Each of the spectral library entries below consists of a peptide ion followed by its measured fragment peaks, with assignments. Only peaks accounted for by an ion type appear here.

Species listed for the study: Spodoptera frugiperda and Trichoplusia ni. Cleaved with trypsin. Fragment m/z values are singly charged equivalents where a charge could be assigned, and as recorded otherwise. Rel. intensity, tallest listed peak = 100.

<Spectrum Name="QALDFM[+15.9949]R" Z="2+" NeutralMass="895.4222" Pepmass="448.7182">
<ms2>
  <pt productMz="704.373" I="21.5" ann="y_6-CH4SO+"/>
  <pt productMz="697.328" I="13.5" ann="y_5+"/>
  <pt productMz="633.336" I="78.6" ann="y_5-CH4SO+"/>
  <pt productMz="584.250" I="46.2" ann="y_4+"/>
  <pt productMz="520.251" I="97.1" ann="y_4-CH4SO+"/>
  <pt productMz="469.223" I="37.4" ann="y_3+"/>
  <pt productMz="410.202" I="27.1" ann="b_4-H2O+"/>
  <pt productMz="405.224" I="92.9" ann="y_3-CH4SO+"/>
  <pt productMz="322.154" I="12.1" ann="y_2+"/>
  <pt productMz="258.156" I="13.9" ann="y_2-CH4SO+"/>
  <pt productMz="200.103" I="11.1" ann="b_2+"/>
  <pt productMz="183.077" I="15.1" ann="b_2-NH3+"/>
  <pt productMz="182.093" I="59.0" ann="b_2-H2O+"/>
  <pt productMz="175.119" I="100.0" ann="y_1+"/>
  <pt productMz="172.108" I="34.5" ann="a_2+"/>
  <pt productMz="158.092" I="41.1" ann="y_1-NH3+"/>
  <pt productMz="120.081" I="78.2" ann="immonium F"/>
  <pt productMz="112.087" I="15.8" ann="immonium R-NH3"/>
</ms2>
</Spectrum>
ID confidence: 99%

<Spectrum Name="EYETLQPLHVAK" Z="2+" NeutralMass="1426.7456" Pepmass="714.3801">
<ms2>
  <pt productMz="1135.647" I="13.5" ann="y_10+"/>
  <pt productMz="1006.604" I="21.7" ann="y_9+"/>
  <pt productMz="905.555" I="15.3" ann="y_8+"/>
  <pt productMz="775.448" I="46.5" ann="y_7-NH3+"/>
  <pt productMz="664.414" I="94.0" ann="y_6+"/>
  <pt productMz="518.309" I="17.0" ann="int(PLHVA)"/>
  <pt productMz="505.193" I="29.9" ann="b_4-H2O+"/>
  <pt productMz="454.278" I="30.2" ann="y_4+"/>
  <pt productMz="447.272" I="26.0" ann="int(PLHV)"/>
  <pt productMz="348.202" I="26.9" ann="int(PLH)"/>
  <pt productMz="317.218" I="13.4" ann="y_3+"/>
  <pt productMz="293.113" I="30.8" ann="b_2+"/>
  <pt productMz="275.104" I="48.4" ann="b_2-H2O+"/>
  <pt productMz="265.118" I="100.0" ann="a_2+"/>
  <pt productMz="218.150" I="16.4" ann="y_2+"/>
  <pt productMz="200.139" I="12.2" ann="y_2-H2O+"/>
  <pt productMz="147.113" I="21.9" ann="y_1+"/>
  <pt productMz="136.076" I="40.7" ann="immonium Y"/>
  <pt productMz="130.086" I="12.5" ann="y_1-NH3+"/>
  <pt productMz="129.102" I="29.2" ann="y_1-H2O+"/>
  <pt productMz="110.072" I="29.2" ann="immonium H"/>
</ms2>
</Spectrum>
ID confidence: 99%

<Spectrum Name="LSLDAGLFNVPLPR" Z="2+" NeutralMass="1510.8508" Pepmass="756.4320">
<ms2>
  <pt productMz="1311.742" I="6.9" ann="y_12+"/>
  <pt productMz="1198.660" I="52.0" ann="y_11+"/>
  <pt productMz="1083.632" I="49.7" ann="y_10+"/>
  <pt productMz="1012.592" I="100.0" ann="y_9+"/>
  <pt productMz="955.565" I="15.7" ann="y_8+"/>
  <pt productMz="842.488" I="75.7" ann="y_7+"/>
  <pt productMz="695.420" I="33.0" ann="y_6+"/>
  <pt productMz="670.376" I="2.6" ann="b_7+"/>
  <pt productMz="581.378" I="16.3" ann="y_5+"/>
  <pt productMz="539.287" I="4.8" ann="b_6-H2O+"/>
  <pt productMz="482.309" I="77.9" ann="y_4+"/>
  <pt productMz="465.281" I="8.4" ann="y_4-NH3+"/>
  <pt productMz="429.235" I="6.0" ann="b_4+"/>
  <pt productMz="387.186" I="10.6" ann="int(SLDA)"/>
  <pt productMz="357.176" I="8.1" ann="int(LDAG)"/>
  <pt productMz="316.150" I="23.6" ann="int(SLD)"/>
  <pt productMz="311.172" I="2.7" ann="int(NVP)"/>
  <pt productMz="300.154" I="6.5" ann="int(LDA)"/>
  <pt productMz="298.140" I="3.5" ann="int(SLD-H2O)"/>
  <pt productMz="296.196" I="11.0" ann="b_3-H2O+"/>
  <pt productMz="272.172" I="31.7" ann="y_2+"/>
  <pt productMz="262.118" I="3.0" ann="int(FN)"/>
  <pt productMz="255.146" I="26.7" ann="y_2-NH3+"/>
  <pt productMz="244.092" I="14.8" ann="int(DAG)"/>
  <pt productMz="242.150" I="5.7" ann="int(AGL)"/>
  <pt productMz="229.118" I="13.4" ann="int(LD)"/>
  <pt productMz="211.144" I="3.2" ann="int(PL)"/>
  <pt productMz="201.123" I="46.1" ann="b_2+"/>
  <pt productMz="187.071" I="3.0" ann="int(DA)"/>
  <pt productMz="183.149" I="8.2" ann="int(PL-CO)"/>
  <pt productMz="183.113" I="10.1" ann="b_2-H2O+"/>
  <pt productMz="175.119" I="26.3" ann="y_1+"/>
  <pt productMz="173.129" I="33.5" ann="a_2+"/>
  <pt productMz="171.113" I="3.0" ann="int(GL)"/>
  <pt productMz="143.118" I="3.2" ann="int(GL-CO)"/>
  <pt productMz="120.081" I="20.8" ann="immonium F"/>
</ms2>
</Spectrum>
ID confidence: 99%

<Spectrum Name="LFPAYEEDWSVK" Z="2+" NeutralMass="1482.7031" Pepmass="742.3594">
<ms2>
  <pt productMz="1223.559" I="48.6" ann="y_10+"/>
  <pt productMz="1126.505" I="47.9" ann="y_9+"/>
  <pt productMz="1055.467" I="63.1" ann="y_8+"/>
  <pt productMz="892.404" I="28.9" ann="y_7+"/>
  <pt productMz="874.391" I="6.2" ann="y_7-H2O+"/>
  <pt productMz="763.363" I="20.9" ann="y_6+"/>
  <pt productMz="705.272" I="22.4" ann="int(PAYEED)"/>
  <pt productMz="634.319" I="17.0" ann="y_5+"/>
  <pt productMz="590.245" I="8.0" ann="int(PAYEE)"/>
  <pt productMz="537.180" I="8.2" ann="int(YEED)"/>
  <pt productMz="519.293" I="38.0" ann="y_4+"/>
  <pt productMz="461.204" I="13.7" ann="int(PAYE)"/>
  <pt productMz="374.119" I="6.5" ann="int(EED)"/>
  <pt productMz="333.213" I="22.8" ann="y_3+"/>
  <pt productMz="332.161" I="19.1" ann="int(PAY)"/>
  <pt productMz="261.160" I="25.7" ann="b_2+"/>
  <pt productMz="246.181" I="12.0" ann="y_2+"/>
  <pt productMz="233.165" I="84.1" ann="a_2+"/>
  <pt productMz="159.092" I="9.9" ann="immonium W"/>
  <pt productMz="147.113" I="32.9" ann="y_1+"/>
  <pt productMz="136.076" I="34.3" ann="immonium Y"/>
  <pt productMz="130.086" I="19.4" ann="y_1-NH3+"/>
  <pt productMz="129.102" I="19.5" ann="y_1-H2O+"/>
  <pt productMz="120.081" I="100.0" ann="immonium F"/>
</ms2>
</Spectrum>
ID confidence: 99%

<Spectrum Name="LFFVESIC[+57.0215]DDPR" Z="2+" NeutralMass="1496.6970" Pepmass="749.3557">
<ms2>
  <pt productMz="1237.547" I="5.3" ann="y_10+"/>
  <pt productMz="1090.483" I="5.7" ann="y_9+"/>
  <pt productMz="991.413" I="10.9" ann="y_8+"/>
  <pt productMz="973.398" I="1.5" ann="y_8-H2O+"/>
  <pt productMz="862.371" I="8.0" ann="y_7+"/>
  <pt productMz="775.336" I="2.4" ann="y_6+"/>
  <pt productMz="662.251" I="3.0" ann="y_5+"/>
  <pt productMz="408.228" I="6.7" ann="b_3+"/>
  <pt productMz="391.091" I="1.6" ann="int(C[+57.0215]DD)"/>
  <pt productMz="387.199" I="1.5" ann="y_3+"/>
  <pt productMz="376.184" I="1.5" ann="int(FVE)"/>
  <pt productMz="295.144" I="4.7" ann="int(FF)"/>
  <pt productMz="272.171" I="100.0" ann="y_2+"/>
  <pt productMz="267.149" I="4.4" ann="int(FF-CO)"/>
  <pt productMz="261.159" I="29.6" ann="b_2+"/>
  <pt productMz="255.145" I="3.9" ann="y_2-NH3+"/>
  <pt productMz="247.144" I="4.3" ann="int(FV)"/>
  <pt productMz="233.165" I="25.2" ann="a_2+"/>
  <pt productMz="229.118" I="2.5" ann="int(VE)"/>
  <pt productMz="219.149" I="10.4" ann="int(FV-CO)"/>
  <pt productMz="201.123" I="2.1" ann="int(SI)"/>
  <pt productMz="175.119" I="10.9" ann="y_1+"/>
  <pt productMz="173.128" I="1.7" ann="int(SI-CO)"/>
  <pt productMz="158.092" I="1.4" ann="y_1-NH3+"/>
  <pt productMz="120.081" I="36.1" ann="immonium F"/>
</ms2>
</Spectrum>
ID confidence: 99%

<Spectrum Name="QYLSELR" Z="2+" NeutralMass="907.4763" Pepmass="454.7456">
<ms2>
  <pt productMz="780.423" I="7.8" ann="y_6+"/>
  <pt productMz="617.361" I="50.3" ann="y_5+"/>
  <pt productMz="504.278" I="54.6" ann="y_4+"/>
  <pt productMz="417.246" I="9.4" ann="y_3+"/>
  <pt productMz="288.203" I="46.6" ann="y_2+"/>
  <pt productMz="274.119" I="20.4" ann="b_2-H2O+"/>
  <pt productMz="271.175" I="10.8" ann="y_2-NH3+"/>
  <pt productMz="264.134" I="12.0" ann="a_2+"/>
  <pt productMz="175.119" I="46.2" ann="y_1+"/>
  <pt productMz="158.092" I="11.7" ann="y_1-NH3+"/>
  <pt productMz="136.076" I="100.0" ann="immonium Y"/>
</ms2>
</Spectrum>
ID confidence: 99%